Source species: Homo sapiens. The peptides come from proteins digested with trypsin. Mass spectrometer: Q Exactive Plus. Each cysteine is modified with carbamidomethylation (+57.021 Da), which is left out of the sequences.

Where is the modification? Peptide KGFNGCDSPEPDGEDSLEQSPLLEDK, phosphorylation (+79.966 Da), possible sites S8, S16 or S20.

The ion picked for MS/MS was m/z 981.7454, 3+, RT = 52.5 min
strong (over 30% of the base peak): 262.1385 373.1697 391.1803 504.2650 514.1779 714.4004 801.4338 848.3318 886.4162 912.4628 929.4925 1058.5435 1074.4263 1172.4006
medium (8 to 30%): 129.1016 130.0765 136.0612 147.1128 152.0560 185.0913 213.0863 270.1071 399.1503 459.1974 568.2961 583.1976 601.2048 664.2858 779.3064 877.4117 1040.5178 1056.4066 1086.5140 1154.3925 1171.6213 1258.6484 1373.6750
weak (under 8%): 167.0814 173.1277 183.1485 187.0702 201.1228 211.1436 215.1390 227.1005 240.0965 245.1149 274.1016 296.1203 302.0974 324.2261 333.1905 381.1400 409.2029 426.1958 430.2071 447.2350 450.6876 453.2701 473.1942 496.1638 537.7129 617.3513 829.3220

S8 bears the modification, and the peptide is KGFNGCDS(ph)PEPDGEDSLEQSPLLEDK. The assignment to S8 agrees with y16^2+ at 886.4162, b10 at 1172.4006 and y11 at 1258.6484, while the assignment to S16 does not. The site that agrees with y7 at 801.4338, y9 at 1058.5435 and b10 at 1172.4006 is S8 and not S20.

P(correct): 0.99
Assigned peaks: 147.1128 is y1; 262.1385 is y2; 391.1803 is y3; 617.3513 is y5; 714.4004 is y6; 801.4338 is y7; 929.4925 is y8; 1058.5435 is y9; 1171.6213 is y10; 1258.6484 is y11; 1373.6750 is y12; 886.4162 is y16^2+; 333.1905 is b3; 447.2350 is b4; 504.2650 is b5; 664.2858 is b6; 779.3064 is b7; 1172.4006 is b10; 129.1016 is y1-18; 245.1149 is y2-17; 373.1697 is y3-18; 912.4628 is y8-17; 1040.5178 is y9-18; 877.4117 is y16-18^2+; 430.2071 is b4-17; 848.3318 is b8-98; 473.1942 is b9-98^2+; 1074.4263 is b10-98; 1154.3925 is b10-18; 537.7129 is b10-98^2+; 167.0814 is internal SP-18; 173.1277 is internal SL-28; 183.1485 is internal PL-28; 185.0913 is internal SP; 187.0702 is internal GE; 201.1228 is internal SL; 211.1436 is internal PL; 213.0863 is internal PD; 227.1005 is internal PE; 270.1071 is internal PDG; 302.0974 is internal DGE; 324.2261 is internal PLL; 399.1503 is internal EPDG; 453.2701 is internal PLLE; 514.1779 is internal PDGED; 568.2961 is internal PLLED; 601.2048 is internal PDGEDS